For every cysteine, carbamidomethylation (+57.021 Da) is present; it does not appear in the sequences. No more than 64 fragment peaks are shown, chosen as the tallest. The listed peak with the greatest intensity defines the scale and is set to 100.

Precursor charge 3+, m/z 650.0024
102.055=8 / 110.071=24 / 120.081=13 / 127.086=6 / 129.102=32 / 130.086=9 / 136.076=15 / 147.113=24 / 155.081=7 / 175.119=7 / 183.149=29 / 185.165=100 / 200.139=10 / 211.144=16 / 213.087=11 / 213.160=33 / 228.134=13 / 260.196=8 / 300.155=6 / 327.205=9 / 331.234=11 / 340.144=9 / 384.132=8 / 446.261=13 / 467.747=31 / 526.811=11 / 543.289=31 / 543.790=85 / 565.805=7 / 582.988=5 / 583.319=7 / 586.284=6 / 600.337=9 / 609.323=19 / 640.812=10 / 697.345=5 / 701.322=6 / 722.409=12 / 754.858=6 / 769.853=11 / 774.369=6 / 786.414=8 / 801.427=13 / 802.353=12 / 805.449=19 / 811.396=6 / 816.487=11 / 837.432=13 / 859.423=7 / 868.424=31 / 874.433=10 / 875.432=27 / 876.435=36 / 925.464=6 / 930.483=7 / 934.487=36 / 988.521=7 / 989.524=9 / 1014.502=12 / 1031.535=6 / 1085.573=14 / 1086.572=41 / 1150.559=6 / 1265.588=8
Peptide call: VINLDKDSEPDIYN(deam)AIK
Posterior probability: 99%
Not ruled out: -
Monoisotopic mass: 1946.9837 Da | Mass error: +0.9 ppm | Intensity explained: 44% | Bond coverage: 14 of 16 | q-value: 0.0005 | Measured neutral mass: 1946.985 Da | Residues whose order the peaks leave open: V1-I2, S8-E9
Interpreted peaks:
- immonium E, 102.055
- y1-H2O, 129.102
- y1-NH3, 130.086
- immonium Y, 136.076
- y1, 147.113
- a2, 185.165
- b2, 213.160
- y2, 260.196
- int(N(deam)AI), 300.155
- b3, 327.205
- y3, 331.234
- y4, 446.261
- y8^2, 467.747
- y5, 609.323
- y12^2, 697.345
- y6, 722.409
- y13^2, 754.858
- y14^2, 811.396
- y7, 837.432
- y15-H2O^2, 859.423
- y15^2, 868.424
- y8, 934.487
- b9, 1014.502
- y10, 1150.559
- y11, 1265.588

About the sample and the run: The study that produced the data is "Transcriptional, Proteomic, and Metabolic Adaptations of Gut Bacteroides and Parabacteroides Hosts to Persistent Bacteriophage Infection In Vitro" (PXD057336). The digestion used trypsin. Instrument used: Orbitrap Exploris 480. Fragmentation used: HCD.